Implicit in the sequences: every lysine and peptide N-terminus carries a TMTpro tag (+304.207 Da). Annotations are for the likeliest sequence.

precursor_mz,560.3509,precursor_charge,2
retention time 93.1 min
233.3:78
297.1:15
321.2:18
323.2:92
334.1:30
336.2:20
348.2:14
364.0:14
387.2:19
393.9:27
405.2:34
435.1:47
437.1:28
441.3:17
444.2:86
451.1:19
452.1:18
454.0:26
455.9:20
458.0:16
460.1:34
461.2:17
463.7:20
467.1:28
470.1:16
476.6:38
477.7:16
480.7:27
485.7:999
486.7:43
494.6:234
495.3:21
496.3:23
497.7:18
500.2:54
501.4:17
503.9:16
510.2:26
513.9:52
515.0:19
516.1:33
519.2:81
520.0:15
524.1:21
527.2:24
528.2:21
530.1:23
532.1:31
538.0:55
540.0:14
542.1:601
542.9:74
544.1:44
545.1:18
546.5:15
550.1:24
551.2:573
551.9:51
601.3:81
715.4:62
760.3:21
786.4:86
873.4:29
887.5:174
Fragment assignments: 334.1 y3 | 405.2 y4 | 601.3 y6 | 519.2 b2 | 715.4 b4 | 786.4 b5 | 887.5 b6 | 551.2 precursor-H2O 2+ | 520.0 b2 M+1
Potential peptides:
1) TIPVATTL - 98%
Modifications: only the fixed ones
Elemental formula: C45[13C]7H91N9[15N]2O15
Monoisotopic mass: 1118.6872 Da
Neutral mass: 1118.687 Da
Order not fixed by the main ion series: T1-I2, P3-V4, T7-L8

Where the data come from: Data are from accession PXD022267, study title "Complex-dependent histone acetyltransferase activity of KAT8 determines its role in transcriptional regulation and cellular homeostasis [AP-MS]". In terms of species, the sample is from Homo sapiens. Anti-FLAG M2 immunoprecipitation from THP-1 lysates, on-bead LysC/trypsin digestion, TMTpro 16-plex labelling, high-pH reversed-phase fractionation into superfractions; nanoAcquity UPLC, 50 cm EasySpray column, Orbitrap Fusion Lumos SPS-MS3. Recorded for this sample: strain: THP-1; material: cells, anti-FLAG immunoprecipitate; treatment: anti-FLAG pull-down; mixed bait: parental, FLAG-KANSL2, FLAG-KANSL3, FLAG-KAT8. Proteolysis: trypsin. Peptides were fragmented with CID and the spectra were recorded on Orbitrap Fusion Lumos. Fragments were measured at unit resolution, so match them within 0.5 m/z.